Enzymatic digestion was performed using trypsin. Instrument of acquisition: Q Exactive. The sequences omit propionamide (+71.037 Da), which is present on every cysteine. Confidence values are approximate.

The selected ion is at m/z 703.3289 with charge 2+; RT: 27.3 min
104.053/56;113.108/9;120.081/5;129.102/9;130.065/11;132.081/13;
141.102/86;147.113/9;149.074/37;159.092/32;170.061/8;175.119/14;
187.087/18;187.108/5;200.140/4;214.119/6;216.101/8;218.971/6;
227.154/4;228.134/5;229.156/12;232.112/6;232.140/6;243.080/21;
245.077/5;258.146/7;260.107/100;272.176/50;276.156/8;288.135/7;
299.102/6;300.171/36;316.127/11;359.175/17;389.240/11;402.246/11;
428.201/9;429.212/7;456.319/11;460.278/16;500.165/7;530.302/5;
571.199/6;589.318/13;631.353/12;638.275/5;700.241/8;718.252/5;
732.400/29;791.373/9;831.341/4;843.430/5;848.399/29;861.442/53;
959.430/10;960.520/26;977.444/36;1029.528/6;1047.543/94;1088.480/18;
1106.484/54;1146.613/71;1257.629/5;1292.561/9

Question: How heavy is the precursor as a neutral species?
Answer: The expression (m/z − 1.00728) × 2 evaluates to 1404.643 Da.

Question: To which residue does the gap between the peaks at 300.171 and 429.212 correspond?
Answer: Here the gap is 129.041, a match for glutamate (E) with its residue mass of 129.043.

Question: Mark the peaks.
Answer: y1-H2O 129.10 | y1 147.11 | imm. W 159.09 | y2-H2O 258.15 | a2 272.18 | y2 276.16 | b2 300.17 | y3 389.24 | b3 429.21 | y4 460.28 | y5 589.32 | y11-NH3²⁺ 638.28 | y7 791.37 | y8 848.40 | y9-H2O 959.43 | y9 977.44 | y10-H2O 1088.48 | y10 1106.48 | y11 1292.56

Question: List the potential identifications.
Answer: IWEEGSDEALEK
ID confidence: very strong
Alternative assignments: -
Probably mixed in: MQVSVETTQGLGR/2 at m/z 703.36, with y1 175.12 | y2 232.14 | b2 260.11 | b3 359.18 | y4 402.25 | y5 530.30 | y6 631.35 | y7 732.40 | y8 861.44 | y10 1047.54 | y11 1146.61